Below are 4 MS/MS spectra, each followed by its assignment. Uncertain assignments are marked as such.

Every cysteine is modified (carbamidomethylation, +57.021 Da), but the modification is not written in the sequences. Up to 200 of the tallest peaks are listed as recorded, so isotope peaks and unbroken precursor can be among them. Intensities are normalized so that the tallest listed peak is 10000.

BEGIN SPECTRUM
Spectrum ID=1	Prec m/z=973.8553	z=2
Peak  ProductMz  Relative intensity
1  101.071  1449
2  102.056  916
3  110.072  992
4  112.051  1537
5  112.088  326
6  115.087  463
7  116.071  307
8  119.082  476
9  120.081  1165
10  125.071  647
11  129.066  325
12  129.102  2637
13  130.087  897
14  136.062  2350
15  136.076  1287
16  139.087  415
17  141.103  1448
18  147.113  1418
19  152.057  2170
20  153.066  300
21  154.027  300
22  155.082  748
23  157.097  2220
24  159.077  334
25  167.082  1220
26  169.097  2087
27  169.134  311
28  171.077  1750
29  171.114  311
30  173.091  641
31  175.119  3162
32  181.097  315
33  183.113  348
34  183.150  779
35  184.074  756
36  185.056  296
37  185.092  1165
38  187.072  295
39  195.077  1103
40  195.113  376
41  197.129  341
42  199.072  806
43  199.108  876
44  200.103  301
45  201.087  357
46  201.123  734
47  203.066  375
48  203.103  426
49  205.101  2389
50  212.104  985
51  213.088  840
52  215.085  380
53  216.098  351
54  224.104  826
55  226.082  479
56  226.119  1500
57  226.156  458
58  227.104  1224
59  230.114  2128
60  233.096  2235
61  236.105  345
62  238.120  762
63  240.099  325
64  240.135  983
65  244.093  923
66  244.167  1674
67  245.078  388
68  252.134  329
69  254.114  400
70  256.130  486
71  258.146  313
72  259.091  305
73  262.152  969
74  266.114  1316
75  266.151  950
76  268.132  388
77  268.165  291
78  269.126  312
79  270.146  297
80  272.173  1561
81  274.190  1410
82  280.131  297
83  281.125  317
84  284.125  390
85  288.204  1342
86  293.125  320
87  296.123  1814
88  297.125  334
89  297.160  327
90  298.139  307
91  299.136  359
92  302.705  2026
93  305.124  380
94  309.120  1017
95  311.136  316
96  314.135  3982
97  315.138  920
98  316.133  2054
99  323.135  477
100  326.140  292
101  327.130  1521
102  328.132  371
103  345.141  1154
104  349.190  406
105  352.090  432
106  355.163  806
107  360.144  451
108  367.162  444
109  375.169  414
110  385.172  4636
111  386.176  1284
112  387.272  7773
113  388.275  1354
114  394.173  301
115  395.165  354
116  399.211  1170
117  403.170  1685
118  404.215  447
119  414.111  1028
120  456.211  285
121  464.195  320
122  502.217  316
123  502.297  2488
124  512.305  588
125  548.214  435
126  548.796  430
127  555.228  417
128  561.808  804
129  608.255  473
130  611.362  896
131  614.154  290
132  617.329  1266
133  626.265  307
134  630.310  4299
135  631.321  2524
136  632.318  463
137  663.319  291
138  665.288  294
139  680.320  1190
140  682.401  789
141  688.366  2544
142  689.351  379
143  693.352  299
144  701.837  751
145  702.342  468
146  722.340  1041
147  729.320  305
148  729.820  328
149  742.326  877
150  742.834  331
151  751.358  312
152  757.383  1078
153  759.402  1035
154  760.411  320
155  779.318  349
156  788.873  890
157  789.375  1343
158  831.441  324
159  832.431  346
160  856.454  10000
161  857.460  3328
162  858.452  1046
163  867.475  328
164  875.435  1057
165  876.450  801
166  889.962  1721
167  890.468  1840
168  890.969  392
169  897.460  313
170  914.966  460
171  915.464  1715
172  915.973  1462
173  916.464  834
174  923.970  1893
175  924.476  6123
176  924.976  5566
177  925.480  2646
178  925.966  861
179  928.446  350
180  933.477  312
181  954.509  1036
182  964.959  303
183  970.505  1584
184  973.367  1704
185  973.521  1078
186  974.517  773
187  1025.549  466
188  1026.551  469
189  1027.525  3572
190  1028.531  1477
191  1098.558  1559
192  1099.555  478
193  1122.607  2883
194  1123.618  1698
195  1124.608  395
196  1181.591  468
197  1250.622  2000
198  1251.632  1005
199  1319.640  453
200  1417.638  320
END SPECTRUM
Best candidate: TMT(ph)SS(ph)T(ph)AGNPAADDLRV (65%); TMT(ph)S(ph)ST(ph)AGNPAADDLRV (10%); TMTS(ph)S(ph)T(ph)AGNPAADDLRV (10%); TMT(ph)S(ph)S(ph)TAGNPAADDLRV (5%)
The doubt is over which residue is modified.
Peak annotations for the leading candidate: 112.088 (Imm-R-NH3), 205.101 (a2), 215.085 (b2-H2O), 233.096 (b2), 240.135 (PAA internal), 269.126 (GNP internal), 274.190 (y2), 316.133 (b3-H3PO4), 355.163 (PAAD internal), 387.272 (y3), 388.275 (y3 M+1), 403.170 (b4-H3PO4), 414.111 (b3), 502.297 (y4), 617.329 (y5), 688.366 (y6), 759.402 (y7), 760.411 (y7 M+1), 856.454 (y8), 857.460 (y8 M+1), 858.452 (y8 M+2), 970.505 (y9), 1027.525 (y10), 1028.531 (y10 M+1), 1098.558 (y11), 1099.555 (y11 M+1), 1181.591 (y12-H3PO4)

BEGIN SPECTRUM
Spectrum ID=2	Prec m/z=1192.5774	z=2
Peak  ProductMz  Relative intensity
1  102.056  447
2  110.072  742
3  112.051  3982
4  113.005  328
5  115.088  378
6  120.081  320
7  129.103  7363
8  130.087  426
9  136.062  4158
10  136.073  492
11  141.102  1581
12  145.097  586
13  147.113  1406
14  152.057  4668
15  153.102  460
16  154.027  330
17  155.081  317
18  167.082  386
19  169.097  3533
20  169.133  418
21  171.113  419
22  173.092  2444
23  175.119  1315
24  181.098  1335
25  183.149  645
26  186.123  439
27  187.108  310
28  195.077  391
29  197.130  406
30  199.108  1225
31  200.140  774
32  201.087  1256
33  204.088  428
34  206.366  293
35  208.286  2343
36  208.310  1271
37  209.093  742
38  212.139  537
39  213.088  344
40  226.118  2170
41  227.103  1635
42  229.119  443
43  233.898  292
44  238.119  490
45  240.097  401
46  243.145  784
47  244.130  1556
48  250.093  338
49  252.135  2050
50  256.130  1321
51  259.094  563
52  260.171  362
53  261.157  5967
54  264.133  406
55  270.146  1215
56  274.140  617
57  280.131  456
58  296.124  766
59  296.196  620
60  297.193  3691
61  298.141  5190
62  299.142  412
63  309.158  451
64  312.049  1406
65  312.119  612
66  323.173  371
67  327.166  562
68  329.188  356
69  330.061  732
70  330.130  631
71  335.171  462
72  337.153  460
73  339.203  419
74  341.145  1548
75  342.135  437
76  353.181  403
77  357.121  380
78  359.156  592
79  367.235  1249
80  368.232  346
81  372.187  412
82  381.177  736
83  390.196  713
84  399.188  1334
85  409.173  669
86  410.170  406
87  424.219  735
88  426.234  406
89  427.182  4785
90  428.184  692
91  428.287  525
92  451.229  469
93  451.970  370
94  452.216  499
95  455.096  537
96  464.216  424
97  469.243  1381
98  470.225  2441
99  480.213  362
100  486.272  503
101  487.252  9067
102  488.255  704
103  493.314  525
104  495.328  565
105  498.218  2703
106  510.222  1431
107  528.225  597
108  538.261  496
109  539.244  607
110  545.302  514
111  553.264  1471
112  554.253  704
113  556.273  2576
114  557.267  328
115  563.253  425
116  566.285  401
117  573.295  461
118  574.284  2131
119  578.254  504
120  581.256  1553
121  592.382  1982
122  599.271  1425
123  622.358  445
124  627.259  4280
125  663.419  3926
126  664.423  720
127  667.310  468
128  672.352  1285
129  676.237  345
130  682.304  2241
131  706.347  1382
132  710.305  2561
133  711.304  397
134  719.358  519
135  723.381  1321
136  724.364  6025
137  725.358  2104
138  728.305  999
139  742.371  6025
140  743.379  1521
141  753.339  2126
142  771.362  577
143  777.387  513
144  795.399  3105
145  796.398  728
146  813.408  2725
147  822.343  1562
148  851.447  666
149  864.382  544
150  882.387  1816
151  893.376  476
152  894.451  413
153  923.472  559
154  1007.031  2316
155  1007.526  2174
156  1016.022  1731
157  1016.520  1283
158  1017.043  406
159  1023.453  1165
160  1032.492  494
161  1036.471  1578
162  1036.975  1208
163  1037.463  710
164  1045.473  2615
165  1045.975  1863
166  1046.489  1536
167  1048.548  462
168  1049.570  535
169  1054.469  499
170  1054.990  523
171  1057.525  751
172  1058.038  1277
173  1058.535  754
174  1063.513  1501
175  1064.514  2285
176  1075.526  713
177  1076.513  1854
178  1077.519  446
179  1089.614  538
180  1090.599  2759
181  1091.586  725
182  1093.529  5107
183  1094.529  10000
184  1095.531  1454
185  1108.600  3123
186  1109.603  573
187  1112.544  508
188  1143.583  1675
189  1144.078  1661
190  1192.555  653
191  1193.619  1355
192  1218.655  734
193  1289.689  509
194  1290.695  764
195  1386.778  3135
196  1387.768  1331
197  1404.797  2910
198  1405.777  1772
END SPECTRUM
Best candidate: TAT(ph)PAEEAEPAKPVVAPASPENK (85%); T(ph)ATPAEEAEPAKPVVAPASPENK (10%)
The doubt is over which residue is modified.
Cleavages seen: 11 of 22
Peak annotations for the leading candidate: 102.056 (Imm-E), 129.103 (y1-H2O), 130.087 (y1-NH3), 145.097 (a2), 147.113 (y1), 155.081 (b2-H2O), 173.092 (b2), 243.145 (y2-H2O), 244.130 (y2-NH3), 256.130 (b3-H3PO4), 261.157 (y2), 280.131 (PAE-H2O internal), 296.196 (PVV internal), 297.193 (PAK internal), 298.141 (PAE internal), 299.142 (PAE internal M+1), 312.119 (AEE-H2O internal), 327.166 (APAS internal), 330.130 (AEE internal), 339.203 (VAPA internal), 341.145 (PEN internal), 353.181 (b4-H3PO4), 367.235 (PVVA internal), 368.232 (PVVA internal M+1), 372.187 (y3-H2O), 390.196 (y3), 424.219 (b5-H3PO4), 426.234 (EPAK internal), 427.182 (PAEE internal), 428.184 (SPEN internal), 469.243 (y4-H2O), 470.225 (y4-NH3), 487.252 (y4), 488.255 (y4 M+1), 493.314 (PAKPV internal), 498.218 (PAEEA internal), 553.264 (b6-H3PO4), 556.273 (y5-H2O), 574.284 (y5), 592.382 (PAKPVV internal), 627.259 (PAEEAE internal), 682.304 (b7-H3PO4), 724.364 (y7-H2O), 725.358 (y7-H2O M+1), 742.371 (y7), 743.379 (y7 M+1), 753.339 (b8-H3PO4), 795.399 (y8-H2O), 796.398 (y8-H2O M+1), 813.408 (y8), 882.387 (b9-H3PO4), 923.472 (y18-NH3^2), 1007.031 (y20-H2O^2), 1007.526 (y20-H2O^2 M+1), 1016.022 (y20^2), 1016.520 (y20^2 M+1), 1090.599 (y11-H2O), 1091.586 (y11-NH3), 1108.600 (y11), 1109.603 (y11 M+1), 1143.583 (precursor-H3PO4^2), 1144.078 (precursor-H3PO4^2 M+1), 1290.695 (y13-NH3), 1386.778 (y14-H2O), 1387.768 (y14-H2O M+1), 1404.797 (y14), 1405.777 (y14 M+1)

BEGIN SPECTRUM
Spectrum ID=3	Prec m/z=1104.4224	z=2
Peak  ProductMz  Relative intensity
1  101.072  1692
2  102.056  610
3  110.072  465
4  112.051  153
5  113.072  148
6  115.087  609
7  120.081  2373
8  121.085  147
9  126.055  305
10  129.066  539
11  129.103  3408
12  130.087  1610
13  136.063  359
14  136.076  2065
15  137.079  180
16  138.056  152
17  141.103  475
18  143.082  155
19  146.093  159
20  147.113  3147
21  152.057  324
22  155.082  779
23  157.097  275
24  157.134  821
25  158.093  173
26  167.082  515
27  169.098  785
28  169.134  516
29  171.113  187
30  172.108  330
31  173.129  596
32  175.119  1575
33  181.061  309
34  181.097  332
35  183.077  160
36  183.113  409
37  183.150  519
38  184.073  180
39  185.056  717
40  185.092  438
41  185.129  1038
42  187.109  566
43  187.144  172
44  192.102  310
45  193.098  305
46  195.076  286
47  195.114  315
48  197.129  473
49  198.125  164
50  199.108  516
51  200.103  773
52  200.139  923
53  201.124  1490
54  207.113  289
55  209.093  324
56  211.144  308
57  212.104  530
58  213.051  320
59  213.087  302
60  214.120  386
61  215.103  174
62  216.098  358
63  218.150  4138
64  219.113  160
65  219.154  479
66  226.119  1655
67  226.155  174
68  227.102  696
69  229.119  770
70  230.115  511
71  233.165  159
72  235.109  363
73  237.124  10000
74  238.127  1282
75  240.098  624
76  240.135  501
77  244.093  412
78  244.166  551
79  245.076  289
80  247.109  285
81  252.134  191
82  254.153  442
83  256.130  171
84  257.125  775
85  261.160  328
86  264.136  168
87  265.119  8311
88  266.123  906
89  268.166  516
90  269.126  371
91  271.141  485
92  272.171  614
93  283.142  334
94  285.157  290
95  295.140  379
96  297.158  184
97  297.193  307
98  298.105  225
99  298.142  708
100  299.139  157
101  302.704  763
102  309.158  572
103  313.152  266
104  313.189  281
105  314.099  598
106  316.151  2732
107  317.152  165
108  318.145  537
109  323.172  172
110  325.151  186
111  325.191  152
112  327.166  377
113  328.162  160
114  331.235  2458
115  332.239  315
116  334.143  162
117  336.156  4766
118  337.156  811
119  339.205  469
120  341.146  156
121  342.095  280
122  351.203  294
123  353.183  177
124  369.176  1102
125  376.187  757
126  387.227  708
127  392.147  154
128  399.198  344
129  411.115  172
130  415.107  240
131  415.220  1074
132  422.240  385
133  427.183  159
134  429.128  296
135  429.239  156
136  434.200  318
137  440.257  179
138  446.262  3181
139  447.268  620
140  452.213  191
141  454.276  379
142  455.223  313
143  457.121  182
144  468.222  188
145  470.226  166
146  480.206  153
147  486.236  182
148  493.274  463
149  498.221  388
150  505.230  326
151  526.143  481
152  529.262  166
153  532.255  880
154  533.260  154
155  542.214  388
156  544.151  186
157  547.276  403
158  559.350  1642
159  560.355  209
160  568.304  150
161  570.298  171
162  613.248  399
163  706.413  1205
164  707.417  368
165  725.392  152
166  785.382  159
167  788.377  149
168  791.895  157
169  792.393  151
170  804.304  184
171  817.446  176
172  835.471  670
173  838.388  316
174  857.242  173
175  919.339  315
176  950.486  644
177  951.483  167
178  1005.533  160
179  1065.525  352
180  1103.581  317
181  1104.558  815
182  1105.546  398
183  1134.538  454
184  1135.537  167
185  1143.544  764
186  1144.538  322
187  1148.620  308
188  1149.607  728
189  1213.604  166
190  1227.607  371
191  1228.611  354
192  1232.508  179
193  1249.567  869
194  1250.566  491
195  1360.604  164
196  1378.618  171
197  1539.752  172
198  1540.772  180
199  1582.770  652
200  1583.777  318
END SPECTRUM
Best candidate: TYALS(ph)DEDS(ph)DDEFLDIAK at M+1 (99%)
Cleavages seen: 10 of 17
Peak annotations: 102.056 (Imm-E), 120.081 (Imm-F), 121.085 (Imm-F M+1), 129.103 (y1-H2O), 130.087 (y1-NH3), 136.076 (Imm-Y), 137.079 (Imm-Y M+1), 147.113 (y1), 157.134 (AL-CO internal), 185.129 (AL internal), 200.139 (y2-H2O), 201.124 (y2-NH3), 207.113 (YA-CO internal), 218.150 (y2), 219.154 (y2 M+1), 229.119 (LD internal), 233.165 (FL-CO internal), 235.109 (YA internal), 237.124 (a2), 238.127 (a2 M+1), 245.076 (DE internal), 247.109 (b2-H2O), 261.160 (FL internal), 265.119 (b2), 266.123 (b2 M+1), 318.145 (b3-H2O), 331.235 (y3), 332.239 (y3 M+1), 336.156 (b3), 337.156 (b3 M+1), 376.187 (FLD internal), 392.147 (DEF internal), 429.239 (y4-NH3), 446.262 (y4), 447.268 (y4 M+1), 505.230 (DEFL internal), 559.350 (y5), 560.355 (y5 M+1), 706.413 (y6), 707.417 (y6 M+1), 817.446 (y7-H2O), 950.486 (y8), 951.483 (y8 M+1), 1134.538 (y10-H3PO4), 1135.537 (y10-H3PO4 M+1), 1232.508 (y10), 1249.567 (y11-H3PO4), 1250.566 (y11-H3PO4 M+1)

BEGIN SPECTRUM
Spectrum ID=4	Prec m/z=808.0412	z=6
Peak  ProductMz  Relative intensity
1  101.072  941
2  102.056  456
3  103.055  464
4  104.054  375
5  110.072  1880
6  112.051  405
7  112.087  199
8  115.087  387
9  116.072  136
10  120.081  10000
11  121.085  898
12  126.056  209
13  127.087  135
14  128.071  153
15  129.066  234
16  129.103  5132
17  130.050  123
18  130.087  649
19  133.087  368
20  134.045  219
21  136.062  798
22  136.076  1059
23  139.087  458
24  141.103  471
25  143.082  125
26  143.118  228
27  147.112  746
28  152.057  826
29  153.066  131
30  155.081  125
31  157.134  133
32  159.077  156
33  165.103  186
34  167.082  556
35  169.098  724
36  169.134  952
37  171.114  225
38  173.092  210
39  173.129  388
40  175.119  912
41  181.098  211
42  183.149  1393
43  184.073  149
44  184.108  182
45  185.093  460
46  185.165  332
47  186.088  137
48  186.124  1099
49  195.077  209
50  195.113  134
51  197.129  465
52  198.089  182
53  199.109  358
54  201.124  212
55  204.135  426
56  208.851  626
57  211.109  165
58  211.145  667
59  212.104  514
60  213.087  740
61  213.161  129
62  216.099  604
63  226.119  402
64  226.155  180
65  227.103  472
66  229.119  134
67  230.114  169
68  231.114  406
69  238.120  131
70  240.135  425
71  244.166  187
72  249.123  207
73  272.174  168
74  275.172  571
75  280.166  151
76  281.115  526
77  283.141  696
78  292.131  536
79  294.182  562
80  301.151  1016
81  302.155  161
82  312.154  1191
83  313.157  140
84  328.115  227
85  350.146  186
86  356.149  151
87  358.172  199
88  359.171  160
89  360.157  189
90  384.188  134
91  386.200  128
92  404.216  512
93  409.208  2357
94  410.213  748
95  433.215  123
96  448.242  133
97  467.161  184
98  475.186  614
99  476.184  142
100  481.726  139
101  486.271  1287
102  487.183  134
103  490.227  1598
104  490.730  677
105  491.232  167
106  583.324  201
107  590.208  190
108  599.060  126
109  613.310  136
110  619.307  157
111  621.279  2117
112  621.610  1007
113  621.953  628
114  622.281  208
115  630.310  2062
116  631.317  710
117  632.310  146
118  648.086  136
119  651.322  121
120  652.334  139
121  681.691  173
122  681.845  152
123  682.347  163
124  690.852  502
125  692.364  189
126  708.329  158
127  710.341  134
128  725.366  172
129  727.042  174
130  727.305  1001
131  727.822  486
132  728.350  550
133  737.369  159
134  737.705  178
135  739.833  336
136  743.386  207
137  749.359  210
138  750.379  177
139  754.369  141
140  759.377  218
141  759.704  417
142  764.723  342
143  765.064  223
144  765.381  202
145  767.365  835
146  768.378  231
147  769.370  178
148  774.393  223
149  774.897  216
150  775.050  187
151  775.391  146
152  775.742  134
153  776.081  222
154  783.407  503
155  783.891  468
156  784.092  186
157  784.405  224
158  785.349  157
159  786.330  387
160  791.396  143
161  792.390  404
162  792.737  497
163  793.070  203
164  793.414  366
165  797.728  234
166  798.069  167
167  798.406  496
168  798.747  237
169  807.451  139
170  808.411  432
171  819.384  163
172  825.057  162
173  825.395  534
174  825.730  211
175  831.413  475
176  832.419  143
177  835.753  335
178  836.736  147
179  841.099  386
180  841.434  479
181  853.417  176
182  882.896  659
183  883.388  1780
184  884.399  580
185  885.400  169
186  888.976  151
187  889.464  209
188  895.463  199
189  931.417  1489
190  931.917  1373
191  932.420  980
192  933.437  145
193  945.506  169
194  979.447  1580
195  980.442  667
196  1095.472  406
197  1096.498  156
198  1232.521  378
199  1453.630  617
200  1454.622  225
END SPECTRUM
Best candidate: no peptide assigned

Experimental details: The sample comes from Neurospora crassa. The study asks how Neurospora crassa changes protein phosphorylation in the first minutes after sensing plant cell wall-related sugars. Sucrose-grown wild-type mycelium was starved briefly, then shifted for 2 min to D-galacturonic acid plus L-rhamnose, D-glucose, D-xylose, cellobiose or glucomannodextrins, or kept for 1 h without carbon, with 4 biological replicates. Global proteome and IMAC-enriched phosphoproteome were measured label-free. The data come from Q Exactive.